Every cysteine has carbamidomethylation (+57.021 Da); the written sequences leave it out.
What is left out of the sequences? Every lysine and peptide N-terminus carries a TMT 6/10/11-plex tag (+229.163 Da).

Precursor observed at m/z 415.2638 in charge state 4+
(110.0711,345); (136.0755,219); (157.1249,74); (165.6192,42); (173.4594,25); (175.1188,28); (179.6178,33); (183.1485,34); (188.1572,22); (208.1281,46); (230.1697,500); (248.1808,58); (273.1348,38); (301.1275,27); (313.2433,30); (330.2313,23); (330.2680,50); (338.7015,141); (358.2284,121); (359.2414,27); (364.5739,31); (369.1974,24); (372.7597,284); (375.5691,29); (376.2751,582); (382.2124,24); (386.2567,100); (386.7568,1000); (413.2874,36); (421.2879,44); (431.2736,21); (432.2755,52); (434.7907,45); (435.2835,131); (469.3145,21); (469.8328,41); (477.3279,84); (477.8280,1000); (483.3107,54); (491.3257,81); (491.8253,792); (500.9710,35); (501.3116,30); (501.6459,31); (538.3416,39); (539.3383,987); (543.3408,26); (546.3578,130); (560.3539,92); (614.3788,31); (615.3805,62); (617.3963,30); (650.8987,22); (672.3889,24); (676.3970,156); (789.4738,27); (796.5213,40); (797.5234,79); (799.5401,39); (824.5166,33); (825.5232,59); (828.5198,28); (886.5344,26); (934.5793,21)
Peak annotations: 386.7568 b3^2, 539.3383 y2, 491.8253 b5^2, 376.2751 y1, 230.1697 intact tag, 110.0711 Imm-H, 136.0755 Imm-Y, 676.3970 y3, 338.7015 y3^2, 435.2835 b4^2, 358.2284 b1, 560.3539 b6^2, 483.3107 b5-NH3^2, 273.1348 HY-CO internal, 301.1275 HY internal, 789.4738 y4, 886.5344 y5, 330.2313 a1
Top hit: QGKPLHYK, confident
Modifications: only the fixed ones
Chemical formula: C69[13C]12H131N16[15N]3O17
Share of listed intensity explained: 63%
Bonds covered: 6 of 7
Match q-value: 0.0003
Source protein: Peptidyl-prolyl cis-trans isomerase CYP19-1 (CYP19-1, Q38900)
Species: Arabidopsis thaliana
Precursor neutral mass: 1657.026 Da

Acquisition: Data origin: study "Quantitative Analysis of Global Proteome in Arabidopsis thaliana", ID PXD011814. Species sampled: Arabidopsis thaliana. Sample details: material: seedling. Proteins were subjected to digestion with trypsin. The mass spectrometer used was Q Exactive, with HCD as the fragmentation method.